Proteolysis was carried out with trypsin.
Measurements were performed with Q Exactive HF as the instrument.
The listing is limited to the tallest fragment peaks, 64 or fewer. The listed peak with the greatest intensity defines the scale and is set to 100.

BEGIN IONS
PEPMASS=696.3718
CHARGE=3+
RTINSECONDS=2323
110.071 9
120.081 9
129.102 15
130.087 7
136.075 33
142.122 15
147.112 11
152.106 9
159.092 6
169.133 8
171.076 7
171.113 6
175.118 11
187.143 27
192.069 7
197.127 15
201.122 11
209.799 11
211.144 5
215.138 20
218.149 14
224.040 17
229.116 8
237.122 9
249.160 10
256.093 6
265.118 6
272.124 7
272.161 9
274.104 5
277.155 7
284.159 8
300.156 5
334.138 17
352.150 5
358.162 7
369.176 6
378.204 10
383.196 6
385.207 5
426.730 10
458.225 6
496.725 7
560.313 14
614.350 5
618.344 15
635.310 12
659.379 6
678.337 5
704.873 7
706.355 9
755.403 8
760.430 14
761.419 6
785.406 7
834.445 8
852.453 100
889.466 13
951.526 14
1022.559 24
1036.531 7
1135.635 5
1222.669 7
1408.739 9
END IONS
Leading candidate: LTSTYLGESIAVPHGTIEAK
How sure: firm
Alternative assignments: -
Modifications: none; Formula: C93H151N23O31; Matched intensity: 68%; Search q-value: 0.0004; Neutral mass: 2086.094 Da
Peaks accounted for:
- imm. H, 110.071
- y1-H2O, 129.102
- y1-NH3, 130.087
- imm. Y, 136.075
- y1, 147.112
- internal-LG, 171.113
- a2, 187.143
- b2-H2O, 197.127
- y2-NH3, 201.122
- b2, 215.138
- y2, 218.149
- internal-TY-CO, 237.122
- internal-YL-CO, 249.160
- internal-GES-H2O, 256.093
- internal-TY, 265.118
- y5-H2O^2, 272.161
- internal-GES, 274.104
- internal-YL, 277.155
- b3-H2O, 284.159
- internal-LGE, 300.156
- internal-STY-H2O, 334.138
- internal-STY, 352.150
- y7^2, 378.204
- b4-H2O, 385.207
- y8^2, 426.730
- y6, 618.344
- internal-PHGTIE, 635.310
- y14^2, 704.873
- y7, 755.403
- y15^2, 761.419
- y8-H2O, 834.445
- y8, 852.453
- y9, 951.526
- y10, 1022.559
- y11, 1135.635
- y12, 1222.669
- y14, 1408.739